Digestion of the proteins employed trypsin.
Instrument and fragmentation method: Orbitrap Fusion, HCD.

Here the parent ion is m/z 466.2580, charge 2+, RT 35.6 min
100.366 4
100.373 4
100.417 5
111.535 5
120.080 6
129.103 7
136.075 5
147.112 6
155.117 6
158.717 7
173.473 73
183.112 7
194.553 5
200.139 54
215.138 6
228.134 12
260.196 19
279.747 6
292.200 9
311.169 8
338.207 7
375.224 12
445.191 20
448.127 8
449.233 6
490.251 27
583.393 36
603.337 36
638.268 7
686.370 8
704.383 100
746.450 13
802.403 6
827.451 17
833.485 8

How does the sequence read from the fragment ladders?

The 2+ precursor ion, m/z 466.2580, has neutral mass 930.501 Da.

From the C-terminus, the y series, with water plus one proton (19.018) as its origin:
y1 147.112: +128.094 = K
y2 260.196: +113.084 = L/I
y3 375.224: +115.028 = D
y4 490.251: +115.027 = D
y5 603.337: +113.086 = L/I
y6 704.383: +101.046 = T
Whole peptide (MH+) minus the last y ion: 227.13 = a gap that may be A + R, or L/I + N, or Q + V (this step gives no order)

What the steps support is [227.13]TLDDLK; they leave the rest open. Leu and Ile weigh the same, so both are written L.

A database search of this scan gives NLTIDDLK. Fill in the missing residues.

Gap 227.13 -> NL (227.127)
The peptide's calculated mass is 930.502 Da.

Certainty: very strong
Peak assignments:
  147.112 y1
  260.196 y2
  375.224 y3
  490.251 y4
  603.337 y5
  704.383 y6
  228.134 b2
  129.103 y1-H2O
  686.370 y6-H2O
  311.169 b3-H2O
  200.139 a2
  215.138 int. LT
  445.191 int. TIDD